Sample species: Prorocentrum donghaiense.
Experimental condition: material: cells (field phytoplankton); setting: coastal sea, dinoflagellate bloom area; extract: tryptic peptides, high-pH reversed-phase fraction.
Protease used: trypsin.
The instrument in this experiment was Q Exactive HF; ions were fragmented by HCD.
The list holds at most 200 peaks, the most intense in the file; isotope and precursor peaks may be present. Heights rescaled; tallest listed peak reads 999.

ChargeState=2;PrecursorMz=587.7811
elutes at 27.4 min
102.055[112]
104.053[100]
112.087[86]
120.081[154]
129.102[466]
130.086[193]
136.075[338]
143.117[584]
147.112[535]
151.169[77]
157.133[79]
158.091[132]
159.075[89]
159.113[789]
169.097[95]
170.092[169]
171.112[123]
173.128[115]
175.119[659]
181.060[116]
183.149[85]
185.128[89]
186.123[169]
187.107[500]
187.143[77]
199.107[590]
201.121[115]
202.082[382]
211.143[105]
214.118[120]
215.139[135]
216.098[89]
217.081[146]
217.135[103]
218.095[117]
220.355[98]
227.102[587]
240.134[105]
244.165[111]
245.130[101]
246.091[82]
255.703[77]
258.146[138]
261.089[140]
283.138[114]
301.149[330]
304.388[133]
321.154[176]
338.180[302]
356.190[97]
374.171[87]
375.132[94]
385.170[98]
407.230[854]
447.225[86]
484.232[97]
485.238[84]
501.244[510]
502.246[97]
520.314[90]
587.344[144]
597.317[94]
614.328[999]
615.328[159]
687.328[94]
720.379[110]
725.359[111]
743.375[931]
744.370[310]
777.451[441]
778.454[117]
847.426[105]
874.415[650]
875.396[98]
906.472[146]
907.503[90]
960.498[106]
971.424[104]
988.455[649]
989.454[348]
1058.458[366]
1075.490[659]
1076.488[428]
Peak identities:
* 175.12 = y1
* 338.18 = y2
* 501.24 = y3
* 614.33 = y4
* 743.38 = y5
* 874.42 = y6
* 988.46 = y7
* 1075.49 = y8
* 187.11 = b2
* 301.15 = b3
* 158.09 = y1-NH3
* 321.15 = y2-NH3
* 725.36 = y5-H2O
* 971.42 = y7-NH3
* 1058.46 = y8-NH3
* 169.10 = b2-H2O
* 283.14 = b3-H2O
* 159.11 = a2
* 202.08 = internal SN
* 218.10 = internal NM-CO
* 246.09 = internal NM
* 261.09 = internal ME
* 374.17 = internal MEL
* 375.13 = internal NME
* 102.06 = immonium E
* 104.05 = immonium M
* 112.09 = immonium R-NH3
* 136.08 = immonium Y
* 502.25 = y3 13C
* 615.33 = y4 13C
* 989.45 = y7 13C
* 1076.49 = y8 13C
Candidates: {"VSNMELYYR": "99%"}
Modified residues: none
Formula: C52H79N13O16S
Precursor mass error: -1.0 ppm
Intensity explained: 54%
Measured neutral mass: 1173.548 Da
Residues the ladder does not order: none